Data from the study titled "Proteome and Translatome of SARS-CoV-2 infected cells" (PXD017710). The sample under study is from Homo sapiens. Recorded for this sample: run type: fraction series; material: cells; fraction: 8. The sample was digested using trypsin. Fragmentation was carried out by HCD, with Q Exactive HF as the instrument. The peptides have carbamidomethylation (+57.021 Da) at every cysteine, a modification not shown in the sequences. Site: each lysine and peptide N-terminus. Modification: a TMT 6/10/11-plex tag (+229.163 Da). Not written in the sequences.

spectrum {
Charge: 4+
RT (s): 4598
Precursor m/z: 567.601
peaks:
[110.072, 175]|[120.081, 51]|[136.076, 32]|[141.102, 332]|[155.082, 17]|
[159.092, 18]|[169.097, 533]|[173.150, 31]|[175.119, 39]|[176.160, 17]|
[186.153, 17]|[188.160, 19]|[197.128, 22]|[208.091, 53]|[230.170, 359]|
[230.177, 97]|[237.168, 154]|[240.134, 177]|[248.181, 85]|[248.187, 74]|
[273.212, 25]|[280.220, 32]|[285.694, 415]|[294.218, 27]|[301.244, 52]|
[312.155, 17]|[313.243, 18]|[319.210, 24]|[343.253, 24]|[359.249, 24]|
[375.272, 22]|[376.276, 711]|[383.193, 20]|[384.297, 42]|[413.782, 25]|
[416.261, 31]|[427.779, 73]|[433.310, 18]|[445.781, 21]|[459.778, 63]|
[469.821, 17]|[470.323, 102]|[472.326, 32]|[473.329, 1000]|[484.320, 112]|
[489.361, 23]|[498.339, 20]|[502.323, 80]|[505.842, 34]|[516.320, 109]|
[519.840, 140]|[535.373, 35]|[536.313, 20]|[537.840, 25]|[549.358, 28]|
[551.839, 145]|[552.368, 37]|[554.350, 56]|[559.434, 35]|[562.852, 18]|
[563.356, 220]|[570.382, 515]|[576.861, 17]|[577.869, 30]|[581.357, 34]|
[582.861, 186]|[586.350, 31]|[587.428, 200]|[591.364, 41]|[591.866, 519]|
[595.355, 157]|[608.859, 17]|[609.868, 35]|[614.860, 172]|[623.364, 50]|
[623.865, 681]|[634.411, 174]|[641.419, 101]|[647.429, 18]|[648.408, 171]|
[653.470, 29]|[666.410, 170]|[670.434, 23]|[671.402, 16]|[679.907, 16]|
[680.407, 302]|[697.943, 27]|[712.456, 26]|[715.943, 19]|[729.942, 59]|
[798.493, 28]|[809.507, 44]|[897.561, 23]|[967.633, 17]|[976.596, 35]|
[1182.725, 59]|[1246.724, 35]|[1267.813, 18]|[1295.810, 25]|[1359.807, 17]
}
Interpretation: KPM(ox)SLASGLVPAAPPK [0.99]
Modified residues: oxidation on M3; Formula: C95[13C]12H182N21[15N]3O26S; Monoisotopic mass: 2266.3691 Da; Backbone bonds with an ion: 14 of 15; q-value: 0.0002; Species: Homo sapiens
Peak labels: 473.329 y2; 376.276 y1; 623.865 b8²⁺; 169.097 int(PA); 570.382 y3; 285.694 y3²⁺; 230.170 intact tag; 141.102 int(PA-CO); 680.407 b9²⁺; 587.428 b1; 240.134 int(PAA); 614.860 b8-H2O²⁺; 666.410 y12-H2O²⁺; 595.355 b7²⁺; 237.168 y2²⁺; 551.839 b6²⁺; 516.320 b5²⁺; 641.419 y4; 459.778 b4²⁺; 729.942 b10²⁺; 1182.725 b8-CH4SO; 809.507 y6; 552.368 y3-H2O; 609.868 y11-H2O²⁺; 1246.724 b8; 559.434 a1; 416.261 b3²⁺; 586.350 b7-H2O²⁺; 294.218 b1²⁺; 712.456 y5; 1295.810 b9-CH4SO; 359.249 y1-NH3; 197.128 int(VP); 1359.807 b9; 967.633 b5-CH4SO; 671.402 b9-H2O²⁺